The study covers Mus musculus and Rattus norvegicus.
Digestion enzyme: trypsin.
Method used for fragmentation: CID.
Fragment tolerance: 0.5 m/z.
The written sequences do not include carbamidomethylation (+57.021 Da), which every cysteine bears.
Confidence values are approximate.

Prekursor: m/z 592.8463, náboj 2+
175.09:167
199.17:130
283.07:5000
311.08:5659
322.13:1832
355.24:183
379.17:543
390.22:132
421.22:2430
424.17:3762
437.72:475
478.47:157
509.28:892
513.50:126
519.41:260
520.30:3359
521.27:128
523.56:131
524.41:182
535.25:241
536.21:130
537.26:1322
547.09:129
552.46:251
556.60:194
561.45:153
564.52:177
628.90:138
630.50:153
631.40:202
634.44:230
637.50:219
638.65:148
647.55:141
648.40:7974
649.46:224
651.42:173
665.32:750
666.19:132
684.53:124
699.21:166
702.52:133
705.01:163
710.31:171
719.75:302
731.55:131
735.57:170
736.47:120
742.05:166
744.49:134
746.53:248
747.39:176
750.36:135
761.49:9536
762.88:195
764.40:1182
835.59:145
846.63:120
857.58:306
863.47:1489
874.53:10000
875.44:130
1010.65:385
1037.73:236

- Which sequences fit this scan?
  * FYIIQVVFR 99%

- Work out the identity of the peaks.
  322.13 y(2)
421.22 y(3)
520.30 y(4)
648.40 y(5)
761.49 y(6)
874.53 y(7)
437.72 y(7)^2+
1037.73 y(8)
311.08 b(2)
424.17 b(3)
537.26 b(4)
665.32 b(5)
764.40 b(6)
863.47 b(7)
1010.65 b(8)
631.40 y(5)-NH3
857.58 y(7)-NH3
746.53 b(6)-H2O
283.07 a(2)
509.28 a(4)
521.27 y(4) 13C
649.46 y(5) 13C
666.19 b(5) 13C
875.44 y(7) 13C